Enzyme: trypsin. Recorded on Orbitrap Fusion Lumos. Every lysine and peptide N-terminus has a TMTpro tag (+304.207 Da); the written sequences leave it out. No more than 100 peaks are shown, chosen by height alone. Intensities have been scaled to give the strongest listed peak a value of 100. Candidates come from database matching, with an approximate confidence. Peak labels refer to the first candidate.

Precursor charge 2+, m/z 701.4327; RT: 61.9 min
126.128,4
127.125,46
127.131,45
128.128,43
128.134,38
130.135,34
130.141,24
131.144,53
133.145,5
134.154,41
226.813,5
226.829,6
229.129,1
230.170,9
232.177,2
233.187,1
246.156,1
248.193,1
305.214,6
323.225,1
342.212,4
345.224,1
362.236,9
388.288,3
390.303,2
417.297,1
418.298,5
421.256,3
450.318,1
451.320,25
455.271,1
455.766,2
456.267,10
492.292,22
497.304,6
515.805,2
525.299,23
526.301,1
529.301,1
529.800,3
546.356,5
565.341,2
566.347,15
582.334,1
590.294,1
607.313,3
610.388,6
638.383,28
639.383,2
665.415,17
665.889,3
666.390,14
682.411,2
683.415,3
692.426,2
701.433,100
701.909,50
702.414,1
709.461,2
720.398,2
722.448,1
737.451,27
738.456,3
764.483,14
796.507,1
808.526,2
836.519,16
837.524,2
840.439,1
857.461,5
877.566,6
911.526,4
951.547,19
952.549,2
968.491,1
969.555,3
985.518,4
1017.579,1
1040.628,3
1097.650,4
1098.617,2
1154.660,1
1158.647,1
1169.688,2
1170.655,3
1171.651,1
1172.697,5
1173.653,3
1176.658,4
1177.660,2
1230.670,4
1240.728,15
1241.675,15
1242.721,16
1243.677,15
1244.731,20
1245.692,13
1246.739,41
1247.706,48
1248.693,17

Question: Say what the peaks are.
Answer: y1 (451.320), y2 (566.347), y3 (665.415), y4 (764.483), y5 (877.566), y6 (1040.628), b1 (362.236), b2 (525.299), b3 (638.383), b4 (737.451), b5 (836.519), b6 (951.547), a2 (497.304), a3 (610.388), a4 (709.461), a5 (808.526), p-H2O++ (692.426), p++ (701.433), tag ion (305.214), tag reporter (126.128), tag reporter (127.125), tag reporter (127.131), tag reporter (128.128), tag reporter (128.134), tag reporter (130.135), tag reporter (130.141), tag reporter (131.144), tag reporter (133.145), tag reporter (134.154), b2 M+1 (526.301), b3 M+1 (639.383), b4 M+1 (738.456), b5 M+1 (837.524), b6 M+1 (952.549)

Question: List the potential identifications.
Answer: GYIVVDK
Confidence: 0.99
Alternative assignments: n/a
Likely co-fragmented peptide: LQHIDFVRA (2+), giving y2 (246.156), y3 (345.224), y4 (492.292), b2 (546.356), b3 (683.415), y7 (857.461), b5 (911.526), y8 (985.518)